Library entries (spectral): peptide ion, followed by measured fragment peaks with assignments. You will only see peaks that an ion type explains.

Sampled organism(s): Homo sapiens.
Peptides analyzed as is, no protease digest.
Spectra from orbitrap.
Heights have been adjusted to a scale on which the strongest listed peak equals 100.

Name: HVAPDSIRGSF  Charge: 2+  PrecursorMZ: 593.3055
86.10 4 immonium L/I
110.07 47 immonium H
120.08 8 immonium F
209.14 70 a2
237.14 51 b2
308.17 8 b3
666.36 19 y6
764.36 1 y7-NH3
781.38 4 y7
878.44 43 y8
931.46 1 y9-H2O
932.45 2 y9-NH3
949.47 100 y9
1048.54 21 y10
1185.61 12 precursor
Reliability: very strong, 99%

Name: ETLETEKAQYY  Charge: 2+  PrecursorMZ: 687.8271
101.07 6 immonium Q
102.06 12 a1
136.08 100 immonium Y
182.08 32 y1
187.14 5 internal TL-CO
203.10 16 a2
213.09 34 b2-H2O
215.14 10 internal TL
231.10 19 b2
243.13 14 internal LE
326.17 23 b3-H2O
344.18 8 b3
345.15 27 y2
363.17 5 internal AQY
491.26 6 internal KAQY
672.34 13 y5
884.44 7 b8-H2O
1013.47 7 b9-NH3
1030.51 9 b9
1031.48 15 y8
Reliability: very strong, 99%

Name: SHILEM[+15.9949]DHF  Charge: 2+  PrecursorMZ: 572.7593
86.10 17 immonium L/I
110.07 25 immonium H
120.08 7 immonium F
197.10 11 a2
207.09 5 b2-H2O
225.10 100 b2
253.09 4 internal DH
303.15 13 y2
320.17 3 b3-H2O
338.18 25 b3
418.17 2 y3
451.27 3 b4
565.21 4 y4
630.25 3 y5-CH4SO
743.33 15 y6-CH4SO
807.33 18 y6
856.42 19 y7-CH4SO
920.42 15 y7
1144.52 7 precursor
Reliability: very strong, 99%

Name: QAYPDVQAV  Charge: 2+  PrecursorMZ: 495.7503
70.06 16 immonium P
72.08 100 immonium V
84.05 25 immonium Q-NH3
101.07 38 a1
118.09 35 y1
136.08 28 immonium Y
189.12 30 y2
200.10 9 b2
213.09 20 internal PD
228.13 4 internal VQ
299.17 5 y3-H2O
312.16 8 internal PDV
363.17 19 b3
376.15 7 internal YPD
440.21 13 internal PDVQ
511.25 6 internal PDVQA
557.24 15 b5-H2O
575.25 37 b5
646.32 5 a6
656.30 6 b6-H2O
674.31 13 b6
Reliability: very strong, 99%